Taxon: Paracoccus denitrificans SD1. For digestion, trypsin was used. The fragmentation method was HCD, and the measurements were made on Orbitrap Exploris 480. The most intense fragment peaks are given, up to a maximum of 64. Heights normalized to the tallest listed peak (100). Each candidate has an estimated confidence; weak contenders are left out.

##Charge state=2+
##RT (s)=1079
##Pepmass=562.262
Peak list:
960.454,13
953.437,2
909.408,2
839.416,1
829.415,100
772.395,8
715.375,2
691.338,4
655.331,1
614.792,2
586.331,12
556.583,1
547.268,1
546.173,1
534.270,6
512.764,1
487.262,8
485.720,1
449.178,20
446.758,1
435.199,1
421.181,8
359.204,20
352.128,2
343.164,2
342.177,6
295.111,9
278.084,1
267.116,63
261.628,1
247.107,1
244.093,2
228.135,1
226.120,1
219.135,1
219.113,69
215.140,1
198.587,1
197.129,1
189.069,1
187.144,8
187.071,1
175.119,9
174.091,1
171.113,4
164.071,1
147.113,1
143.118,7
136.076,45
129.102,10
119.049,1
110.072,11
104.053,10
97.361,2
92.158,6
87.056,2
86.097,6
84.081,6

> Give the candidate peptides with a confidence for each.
{"YMGGEVQPSR": "99%"}

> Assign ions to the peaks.
y8 = 829.42, a2 = 267.12, immonium Y = 136.08, y3 = 359.20, y9 = 960.45, y5 = 586.33, immonium M = 104.05, y1 = 175.12, b2 = 295.11, y4 = 487.26, y7 = 772.40, y3-NH3 = 342.18, internal GGE = 244.09, y6 = 715.38, internal GGEV = 343.16, internal MG = 189.07, internal VQ = 228.14, internal GE = 187.07, internal QP = 226.12

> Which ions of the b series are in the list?
b2.

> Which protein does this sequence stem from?
tRNA pseudouridine synthase B (truB, A1B5U1), residues 284 to 293.